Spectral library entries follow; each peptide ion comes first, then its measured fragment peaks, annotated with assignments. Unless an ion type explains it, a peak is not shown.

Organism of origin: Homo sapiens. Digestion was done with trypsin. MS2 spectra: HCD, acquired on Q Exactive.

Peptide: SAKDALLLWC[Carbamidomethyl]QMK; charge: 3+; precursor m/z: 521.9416
129.103	72.8 y1-18;
130.086	17.5 y1-17;
147.113	27.7 y1;
159.078	6.9 b2;
159.092	100.0 immonium W;
278.155	15.5 y2;
300.157	17.0 DAL internal;
368.152	6.9 y5-17^2;
388.200	6.7 y3-18;
389.182	24.0 y3-17;
402.199	16.3 b4;
406.211	15.1 y3;
428.250	16.7 KDAL internal;
473.236	24.1 b5;
475.176	12.2 WC[Carbamidomethyl]Q internal;
558.326	12.1 a6;
566.243	66.0 y4;
568.308	12.9 b6-18;
586.318	59.2 b6;
699.405	42.4 b7;
752.324	93.9 y5;
865.413	33.1 y6
Estimated confidence: confident, 99%